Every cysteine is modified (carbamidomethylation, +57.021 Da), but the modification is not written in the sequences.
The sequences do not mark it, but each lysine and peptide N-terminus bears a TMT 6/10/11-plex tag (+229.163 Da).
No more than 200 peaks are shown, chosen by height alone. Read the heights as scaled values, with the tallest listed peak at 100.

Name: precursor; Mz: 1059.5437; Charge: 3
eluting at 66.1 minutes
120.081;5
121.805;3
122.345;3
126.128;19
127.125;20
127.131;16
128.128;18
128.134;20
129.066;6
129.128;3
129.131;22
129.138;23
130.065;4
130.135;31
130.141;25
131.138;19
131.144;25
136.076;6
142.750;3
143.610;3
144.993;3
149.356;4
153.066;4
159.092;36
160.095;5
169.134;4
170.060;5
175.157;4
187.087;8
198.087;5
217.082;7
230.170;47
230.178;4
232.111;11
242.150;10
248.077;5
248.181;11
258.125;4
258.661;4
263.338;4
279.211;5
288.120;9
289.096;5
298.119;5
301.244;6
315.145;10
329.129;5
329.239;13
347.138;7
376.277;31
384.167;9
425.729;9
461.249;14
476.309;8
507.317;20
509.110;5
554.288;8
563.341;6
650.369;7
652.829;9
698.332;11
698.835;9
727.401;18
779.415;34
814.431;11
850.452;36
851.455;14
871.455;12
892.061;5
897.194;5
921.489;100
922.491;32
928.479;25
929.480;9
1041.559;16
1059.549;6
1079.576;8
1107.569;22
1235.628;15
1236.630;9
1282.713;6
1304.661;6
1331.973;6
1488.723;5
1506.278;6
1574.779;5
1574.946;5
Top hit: VFSSEAAWQCVSEALQILGGSGYMK (99%)
Mods: only the fixed ones
Molecular formula: C136[13C]8H224N32[15N]2O42S2
Theoretical neutral mass: 3175.6088 Da
Error: +0.2 ppm
Share of listed intensity explained: 79%
Bonds covered: 17 of 24
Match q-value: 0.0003
From protein: Complex I assembly factor ACAD9, mitochondrial (Acad9, B1WC61)
Protein positions: 388-412
Organism: Rattus norvegicus
Peak assignments: y1 = 376.28 | y2 = 507.32 | y4 = 727.40 | y5 = 814.43 | y6 = 871.46 | y7 = 928.48 | y8 = 1041.56 | y10 = 1282.71 | b1 = 329.24 | b2 = 476.31 | b3 = 563.34 | b4 = 650.37 | b5 = 779.42 | b6 = 850.45 | b7 = 921.49 | b8 = 1107.57 | b9 = 1235.63 | a1 = 301.24 | a8 = 1079.58 | p^3+ = 1059.55 | internal SE = 217.08 | internal LQ = 242.15 | internal AW = 258.13 | internal SEA = 288.12 | internal QC = 289.10 | internal WQ = 315.15 | internal CVS-H2O = 329.13 | internal CVS = 347.14 | F immonium = 120.08 | Y immonium = 136.08 | W immonium = 159.09 | tag ion = 230.17 | tag reporter = 126.13 | tag reporter = 127.13 | tag reporter = 127.13 | tag reporter = 128.13 | tag reporter = 128.13 | tag reporter = 129.13 | tag reporter = 129.13 | tag reporter = 129.14 | tag reporter = 130.14 | tag reporter = 130.14 | tag reporter = 131.14 | tag reporter = 131.14 | W immonium isotope = 160.10 | b6 isotope = 851.46 | b7 isotope = 922.49 | y7 isotope = 929.48 | b9 isotope = 1236.63

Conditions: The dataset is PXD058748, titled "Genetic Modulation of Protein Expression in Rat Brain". The biological material was derived from Rattus norvegicus. Whole brain lysed in urea, Lys-C and trypsin digestion, 11-plex or 16-plex TMT labelling, offline basic reversed-phase fractionation, acidic LC-MS/MS on Orbitrap Fusion. Proteins were proteolysed with trypsin. MS/MS on Orbitrap Fusion, fragmentation by HCD.